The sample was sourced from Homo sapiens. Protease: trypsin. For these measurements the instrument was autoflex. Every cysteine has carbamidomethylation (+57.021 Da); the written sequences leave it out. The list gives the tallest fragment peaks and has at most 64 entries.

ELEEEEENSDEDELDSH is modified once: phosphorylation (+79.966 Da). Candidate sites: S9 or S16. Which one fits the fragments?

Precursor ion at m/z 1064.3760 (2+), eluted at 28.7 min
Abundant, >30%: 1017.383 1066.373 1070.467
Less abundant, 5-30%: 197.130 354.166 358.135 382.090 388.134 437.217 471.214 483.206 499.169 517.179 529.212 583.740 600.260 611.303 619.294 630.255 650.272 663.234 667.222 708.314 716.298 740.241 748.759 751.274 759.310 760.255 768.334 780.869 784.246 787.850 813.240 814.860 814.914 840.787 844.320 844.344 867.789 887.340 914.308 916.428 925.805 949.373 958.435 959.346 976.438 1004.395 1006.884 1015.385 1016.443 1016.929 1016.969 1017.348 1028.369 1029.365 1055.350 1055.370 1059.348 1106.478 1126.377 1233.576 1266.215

The fragment evidence, y3 at 358.135, y4 at 471.214 and y8 at 959.346, agrees with S9 but not with S16. The site is S9, and the peptide is written ELEEEEENS[+79.9663]DEDELDSH.

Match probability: 0.99
Peak identities: 354.166 b3-H2O; 358.135 y3; 471.214 y4; 483.206 b4-H2O; 600.260 y5; 630.255 b5; 759.310 b6; 844.320 y7; 959.346 y8; 1015.385 parent-H3PO4++; 1028.369 y9-H3PO4; 1029.365 y9-H3PO4 isotope; 1055.370 parent-H2O++; 1126.377 y9